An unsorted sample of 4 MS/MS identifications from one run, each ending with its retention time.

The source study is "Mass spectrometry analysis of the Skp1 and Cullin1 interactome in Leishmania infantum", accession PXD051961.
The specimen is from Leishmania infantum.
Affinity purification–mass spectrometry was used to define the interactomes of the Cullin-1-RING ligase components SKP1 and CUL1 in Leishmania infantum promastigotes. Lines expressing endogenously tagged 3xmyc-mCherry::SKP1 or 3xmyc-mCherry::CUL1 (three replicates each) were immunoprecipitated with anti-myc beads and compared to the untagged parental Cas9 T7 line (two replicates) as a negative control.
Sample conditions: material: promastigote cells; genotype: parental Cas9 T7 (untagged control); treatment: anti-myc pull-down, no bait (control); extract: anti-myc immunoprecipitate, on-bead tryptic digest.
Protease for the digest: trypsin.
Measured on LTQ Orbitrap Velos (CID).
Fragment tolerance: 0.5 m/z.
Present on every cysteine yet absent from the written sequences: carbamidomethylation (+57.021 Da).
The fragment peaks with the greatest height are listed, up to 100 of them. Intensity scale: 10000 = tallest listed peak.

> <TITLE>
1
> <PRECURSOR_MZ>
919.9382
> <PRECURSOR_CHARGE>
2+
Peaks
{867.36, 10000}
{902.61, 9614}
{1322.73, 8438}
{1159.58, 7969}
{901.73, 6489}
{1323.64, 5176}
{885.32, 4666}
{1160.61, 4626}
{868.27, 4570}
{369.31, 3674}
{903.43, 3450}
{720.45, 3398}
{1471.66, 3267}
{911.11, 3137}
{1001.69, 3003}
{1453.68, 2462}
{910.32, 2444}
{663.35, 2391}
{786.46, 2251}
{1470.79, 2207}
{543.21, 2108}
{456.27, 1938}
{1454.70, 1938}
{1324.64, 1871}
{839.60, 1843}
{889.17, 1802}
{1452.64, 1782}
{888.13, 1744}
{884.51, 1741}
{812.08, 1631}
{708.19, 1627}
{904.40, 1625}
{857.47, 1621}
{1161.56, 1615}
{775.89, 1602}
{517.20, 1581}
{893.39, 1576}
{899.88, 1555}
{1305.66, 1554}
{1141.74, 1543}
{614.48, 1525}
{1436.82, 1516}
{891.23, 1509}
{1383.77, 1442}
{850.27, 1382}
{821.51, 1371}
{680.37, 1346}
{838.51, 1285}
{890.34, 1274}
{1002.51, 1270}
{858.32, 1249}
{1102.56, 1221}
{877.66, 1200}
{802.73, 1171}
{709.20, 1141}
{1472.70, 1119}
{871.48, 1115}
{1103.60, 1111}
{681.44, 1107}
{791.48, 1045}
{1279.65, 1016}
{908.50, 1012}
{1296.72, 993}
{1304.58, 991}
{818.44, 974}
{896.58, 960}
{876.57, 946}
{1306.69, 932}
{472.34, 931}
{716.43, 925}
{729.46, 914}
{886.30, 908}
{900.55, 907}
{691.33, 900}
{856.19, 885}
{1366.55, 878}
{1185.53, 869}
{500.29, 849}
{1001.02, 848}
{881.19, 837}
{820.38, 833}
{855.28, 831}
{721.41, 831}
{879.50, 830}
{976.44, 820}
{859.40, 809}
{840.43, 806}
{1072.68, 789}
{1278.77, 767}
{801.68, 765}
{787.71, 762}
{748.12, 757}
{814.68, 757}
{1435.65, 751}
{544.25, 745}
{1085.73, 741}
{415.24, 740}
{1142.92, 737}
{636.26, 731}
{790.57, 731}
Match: AFANIYGTTNGDASSPPR (confidence 99%)
Fragment matches: 369.31 [y3], 456.27 [y4], 500.29 [b5-NH3], 517.20 [b5], 614.48 [y6], 663.35 [b6-NH3], 680.37 [b6], 720.45 [b7-NH3], 721.41 [b7-NH3 isotope], 729.46 [y7], 786.46 [y8], 820.38 [b8-H2O], 821.51 [b8-NH3], 838.51 [b8], 884.51 [y17++], 900.55 [y9], 911.11 [precursor-H2O++], 1001.69 [y10], 1002.51 [y10 isotope], 1085.73 [y11-NH3], 1102.56 [y11], 1159.58 [y12], 1160.61 [y12 isotope], 1278.77 [b13-H2O], 1279.65 [b13-NH3], 1296.72 [b13], 1305.66 [y13-NH3], 1306.69 [y13-NH3 isotope], 1322.73 [y13], 1323.64 [y13 isotope], 1383.77 [b14], 1435.65 [y14], 1452.64 [b15-H2O], 1453.68 [b15-NH3], 1454.70 [b15-NH3 isotope], 1470.79 [b15]
tR = 20.5 min

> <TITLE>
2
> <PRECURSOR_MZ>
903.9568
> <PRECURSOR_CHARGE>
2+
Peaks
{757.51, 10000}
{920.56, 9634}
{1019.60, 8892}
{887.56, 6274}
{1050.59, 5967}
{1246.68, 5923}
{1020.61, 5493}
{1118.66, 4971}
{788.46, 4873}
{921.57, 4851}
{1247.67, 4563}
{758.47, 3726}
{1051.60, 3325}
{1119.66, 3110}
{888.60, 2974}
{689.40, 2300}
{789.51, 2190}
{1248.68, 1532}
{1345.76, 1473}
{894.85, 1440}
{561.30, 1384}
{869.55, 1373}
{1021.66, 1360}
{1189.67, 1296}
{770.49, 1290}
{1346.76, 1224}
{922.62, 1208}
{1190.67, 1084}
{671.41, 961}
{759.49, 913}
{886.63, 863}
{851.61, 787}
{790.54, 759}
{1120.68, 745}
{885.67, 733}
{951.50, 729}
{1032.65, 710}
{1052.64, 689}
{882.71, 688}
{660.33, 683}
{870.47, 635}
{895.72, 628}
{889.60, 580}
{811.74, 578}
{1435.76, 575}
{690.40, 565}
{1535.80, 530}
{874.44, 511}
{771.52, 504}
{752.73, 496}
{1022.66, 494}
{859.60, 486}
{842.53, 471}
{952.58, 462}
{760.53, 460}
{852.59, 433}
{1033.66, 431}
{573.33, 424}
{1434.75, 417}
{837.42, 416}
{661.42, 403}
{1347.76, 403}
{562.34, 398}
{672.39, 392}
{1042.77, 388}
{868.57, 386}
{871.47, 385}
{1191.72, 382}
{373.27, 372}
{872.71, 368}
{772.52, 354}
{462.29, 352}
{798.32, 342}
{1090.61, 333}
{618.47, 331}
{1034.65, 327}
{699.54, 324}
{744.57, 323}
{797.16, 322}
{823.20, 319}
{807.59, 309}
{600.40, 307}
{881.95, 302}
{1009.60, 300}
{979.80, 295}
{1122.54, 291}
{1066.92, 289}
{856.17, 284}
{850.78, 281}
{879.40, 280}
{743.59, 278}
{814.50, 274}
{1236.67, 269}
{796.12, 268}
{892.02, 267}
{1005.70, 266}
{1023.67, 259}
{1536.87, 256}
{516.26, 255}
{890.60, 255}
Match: FGDAAVGAVVYPSAETPR (confidence 99%)
Fragment matches: 462.29 [b5], 561.30 [b6], 562.34 [b6 isotope], 573.33 [y5], 600.40 [b7-H2O], 618.47 [b7], 660.33 [y6], 671.41 [b8-H2O], 689.40 [b8], 690.40 [b8 isotope], 757.51 [y7], 758.47 [y7 isotope], 770.49 [b9-H2O], 771.52 [b9-H2O isotope], 788.46 [b9], 789.51 [b9 isotope], 869.55 [b10-H2O], 870.47 [b10-H2O isotope], 887.56 [b10], 888.60 [b10 isotope], 894.85 [precursor-H2O++], 920.56 [y8], 921.57 [y8 isotope], 1019.60 [y9], 1020.61 [y9 isotope], 1032.65 [b11-H2O], 1033.66 [b11-H2O isotope], 1050.59 [b11], 1051.60 [b11 isotope], 1118.66 [y10], 1119.66 [y10 isotope], 1189.67 [y11], 1190.67 [y11 isotope], 1246.68 [y12], 1247.67 [y12 isotope], 1345.76 [y13], 1346.76 [y13 isotope], 1434.75 [b15], 1535.80 [b16], 1536.87 [b16 isotope]
tR = 25.0 min

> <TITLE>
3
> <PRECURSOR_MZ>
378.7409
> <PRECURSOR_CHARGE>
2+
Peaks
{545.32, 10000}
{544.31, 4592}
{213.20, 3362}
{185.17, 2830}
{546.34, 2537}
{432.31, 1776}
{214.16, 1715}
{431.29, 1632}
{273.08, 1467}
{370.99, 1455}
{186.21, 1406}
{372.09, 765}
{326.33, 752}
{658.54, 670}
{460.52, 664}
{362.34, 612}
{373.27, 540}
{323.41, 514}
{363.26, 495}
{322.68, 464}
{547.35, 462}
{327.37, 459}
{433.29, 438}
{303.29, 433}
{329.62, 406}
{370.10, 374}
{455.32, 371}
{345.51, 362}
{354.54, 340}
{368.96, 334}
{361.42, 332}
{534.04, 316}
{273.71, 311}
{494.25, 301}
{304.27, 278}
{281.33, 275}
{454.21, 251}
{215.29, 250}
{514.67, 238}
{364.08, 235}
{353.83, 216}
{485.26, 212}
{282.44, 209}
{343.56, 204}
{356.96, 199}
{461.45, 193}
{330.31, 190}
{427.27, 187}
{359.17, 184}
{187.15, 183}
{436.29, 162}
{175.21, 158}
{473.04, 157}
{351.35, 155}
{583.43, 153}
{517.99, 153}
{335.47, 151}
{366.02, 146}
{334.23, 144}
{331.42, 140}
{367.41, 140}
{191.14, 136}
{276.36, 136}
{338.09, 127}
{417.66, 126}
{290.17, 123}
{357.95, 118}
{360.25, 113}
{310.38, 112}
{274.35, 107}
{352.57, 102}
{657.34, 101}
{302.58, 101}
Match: VLLAGQR (confidence 95%)
Fragment matches: 185.17 [a2], 213.20 [b2], 273.08 [y5++], 303.29 [y2], 326.33 [b3], 431.29 [y4], 544.31 [y5]
tR = 6.6 min

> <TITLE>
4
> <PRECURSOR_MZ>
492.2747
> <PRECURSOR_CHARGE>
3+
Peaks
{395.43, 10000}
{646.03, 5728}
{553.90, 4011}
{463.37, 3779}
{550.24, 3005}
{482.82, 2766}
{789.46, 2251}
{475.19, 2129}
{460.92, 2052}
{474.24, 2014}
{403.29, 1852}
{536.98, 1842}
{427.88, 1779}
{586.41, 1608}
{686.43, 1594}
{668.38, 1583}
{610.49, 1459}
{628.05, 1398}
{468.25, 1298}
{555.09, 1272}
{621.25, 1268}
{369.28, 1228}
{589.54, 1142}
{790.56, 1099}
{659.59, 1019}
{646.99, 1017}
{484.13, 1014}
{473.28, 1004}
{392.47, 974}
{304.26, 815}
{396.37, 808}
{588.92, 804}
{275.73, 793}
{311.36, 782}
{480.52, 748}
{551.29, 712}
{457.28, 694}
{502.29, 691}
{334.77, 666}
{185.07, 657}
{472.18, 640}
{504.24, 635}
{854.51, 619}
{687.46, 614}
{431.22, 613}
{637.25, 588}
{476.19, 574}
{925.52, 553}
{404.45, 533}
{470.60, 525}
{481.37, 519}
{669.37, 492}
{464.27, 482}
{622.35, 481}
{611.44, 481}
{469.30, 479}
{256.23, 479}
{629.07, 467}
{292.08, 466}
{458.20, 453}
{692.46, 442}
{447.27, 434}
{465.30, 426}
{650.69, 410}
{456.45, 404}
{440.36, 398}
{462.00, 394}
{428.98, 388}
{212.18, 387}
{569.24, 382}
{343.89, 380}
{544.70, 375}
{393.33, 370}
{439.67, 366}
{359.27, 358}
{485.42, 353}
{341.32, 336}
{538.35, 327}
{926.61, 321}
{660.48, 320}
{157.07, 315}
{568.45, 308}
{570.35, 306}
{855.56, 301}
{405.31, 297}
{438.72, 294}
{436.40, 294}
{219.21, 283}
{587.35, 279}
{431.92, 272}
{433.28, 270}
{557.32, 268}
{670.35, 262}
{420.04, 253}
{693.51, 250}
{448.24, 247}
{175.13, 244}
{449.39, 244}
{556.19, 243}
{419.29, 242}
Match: ALAIVSMPAAFVER (confidence 99%)
Fragment matches: 175.13 [y1], 185.07 [b2], 256.23 [b3], 304.26 [y2], 369.28 [b4], 392.47 [b8++], 395.43 [y7++], 403.29 [y3], 404.45 [y3 isotope], 427.88 [b9++], 460.92 [y8++], 463.37 [b10++], 468.25 [b5], 469.30 [b5 isotope], 536.98 [b11++], 550.24 [y4], 551.29 [y4 isotope], 553.90 [y10++], 586.41 [b12++], 610.49 [y11++], 621.25 [y5], 622.35 [y5 isotope], 646.03 [y12++], 668.38 [b7-H2O], 669.37 [b7-H2O isotope], 686.43 [b7], 687.46 [b7 isotope], 692.46 [y6], 693.51 [y6 isotope], 789.46 [y7], 790.56 [y7 isotope], 854.51 [b9], 855.56 [b9 isotope], 925.52 [b10], 926.61 [b10 isotope]
tR = 35.8 min